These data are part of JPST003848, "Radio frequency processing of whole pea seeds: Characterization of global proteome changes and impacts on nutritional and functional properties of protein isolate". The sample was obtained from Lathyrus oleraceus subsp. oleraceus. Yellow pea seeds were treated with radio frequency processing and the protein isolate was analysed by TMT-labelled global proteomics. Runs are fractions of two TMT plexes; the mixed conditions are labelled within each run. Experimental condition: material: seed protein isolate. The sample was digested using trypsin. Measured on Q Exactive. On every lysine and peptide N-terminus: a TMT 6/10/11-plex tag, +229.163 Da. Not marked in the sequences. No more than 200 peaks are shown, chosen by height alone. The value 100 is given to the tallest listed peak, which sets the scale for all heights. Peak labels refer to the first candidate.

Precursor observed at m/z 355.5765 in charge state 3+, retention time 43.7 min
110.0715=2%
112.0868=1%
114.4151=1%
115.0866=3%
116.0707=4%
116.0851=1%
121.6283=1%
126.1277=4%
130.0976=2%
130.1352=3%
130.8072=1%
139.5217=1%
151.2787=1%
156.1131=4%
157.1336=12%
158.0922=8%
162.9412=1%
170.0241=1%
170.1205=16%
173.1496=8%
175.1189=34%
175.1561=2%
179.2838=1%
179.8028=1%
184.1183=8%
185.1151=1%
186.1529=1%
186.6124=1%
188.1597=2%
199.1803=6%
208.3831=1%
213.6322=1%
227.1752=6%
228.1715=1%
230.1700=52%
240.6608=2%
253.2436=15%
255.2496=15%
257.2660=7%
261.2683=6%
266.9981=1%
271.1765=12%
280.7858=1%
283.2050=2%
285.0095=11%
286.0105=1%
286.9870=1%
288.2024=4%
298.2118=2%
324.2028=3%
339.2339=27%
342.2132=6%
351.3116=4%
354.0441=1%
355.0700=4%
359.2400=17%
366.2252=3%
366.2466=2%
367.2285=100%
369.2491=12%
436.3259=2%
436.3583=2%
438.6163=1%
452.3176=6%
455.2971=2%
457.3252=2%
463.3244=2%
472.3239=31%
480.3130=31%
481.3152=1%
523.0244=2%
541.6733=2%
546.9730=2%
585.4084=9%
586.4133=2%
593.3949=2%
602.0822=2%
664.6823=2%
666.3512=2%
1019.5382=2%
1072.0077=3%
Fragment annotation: immonium H at 110.0715, immonium R-NH3 at 112.0868, tag reporter at 126.1277, tag reporter at 130.1352, y1-NH3 at 158.0922, y1 at 175.1189, b1++ at 184.1183, LL-CO internal at 199.1803, LL internal at 227.1752, intact tag at 230.1700, b2++ at 240.6608, y2-NH3 at 271.1765, y2 at 288.2024, LLA internal at 298.2118, a1 at 339.2339, y3-NH3 at 342.2132, y3 at 359.2400, b1 at 367.2285, a2 at 452.3176, y4-NH3 at 455.2971, y4 at 472.3239, b2 at 480.3130, b2 iso1 at 481.3152, y5 at 585.4084, y5 iso1 at 586.4133, b3 at 593.3949
Proposed peptides:
- HLLLAIR: 0.98
Modified residues: only the fixed ones | Chemical formula: C47[13C]4H90N13[15N]O10 | Calculated monoisotopic mass: 1063.7069 Da | Matched intensity: 68% | Cleavages seen: 6 of 6 | Neutral mass: 1063.708 Da | Order taken from the database: none